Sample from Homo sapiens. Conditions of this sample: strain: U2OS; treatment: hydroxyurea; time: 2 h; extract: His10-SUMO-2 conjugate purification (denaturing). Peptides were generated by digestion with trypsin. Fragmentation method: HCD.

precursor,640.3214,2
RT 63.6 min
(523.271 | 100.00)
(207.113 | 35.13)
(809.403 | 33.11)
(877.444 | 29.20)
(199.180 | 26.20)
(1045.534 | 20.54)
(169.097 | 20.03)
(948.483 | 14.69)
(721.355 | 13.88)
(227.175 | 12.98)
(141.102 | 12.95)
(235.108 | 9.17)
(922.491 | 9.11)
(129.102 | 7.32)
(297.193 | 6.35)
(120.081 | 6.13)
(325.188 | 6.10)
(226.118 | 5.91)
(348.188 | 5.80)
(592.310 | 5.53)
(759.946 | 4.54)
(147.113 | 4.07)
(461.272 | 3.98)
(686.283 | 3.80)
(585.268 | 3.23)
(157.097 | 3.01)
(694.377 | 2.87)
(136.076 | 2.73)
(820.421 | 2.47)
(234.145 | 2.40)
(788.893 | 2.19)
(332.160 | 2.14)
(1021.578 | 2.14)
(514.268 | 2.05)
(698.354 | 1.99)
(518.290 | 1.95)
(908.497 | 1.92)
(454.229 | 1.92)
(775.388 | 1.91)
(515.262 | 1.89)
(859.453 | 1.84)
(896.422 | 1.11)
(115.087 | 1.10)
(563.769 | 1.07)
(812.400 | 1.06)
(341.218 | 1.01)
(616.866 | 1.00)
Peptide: SFPAGVEMINSK (confidence 0.99)
Modifications: none | Formula: C56H90N14O18S | Mass error: +0.3 ppm | Protein match: E3 ubiquitin-protein ligase Arkadia (RNF111, Q6ZNA4) | Position in protein: 48-59 | Protein's organism: Homo sapiens | Order not shown by the fragments: S1-F2
Labelled peaks:
147.113 → y_1
234.145 → y_2
348.188 → y_3
461.272 → y_4
592.310 → y_5
721.355 → y_6
820.421 → y_7
877.444 → y_8
948.483 → y_9
1045.534 → y_10
523.271 → y_10++
235.108 → b_2
332.160 → b_3
129.102 → y_1-H2O
514.268 → y_10-H2O++
207.113 → a_2
141.102 → PA-CO internal
157.097 → GV internal
169.097 → PA internal
226.118 → PAG internal
325.188 → PAGV internal
454.229 → PAGVE internal
585.268 → PAGVEM internal
120.081 → immonium F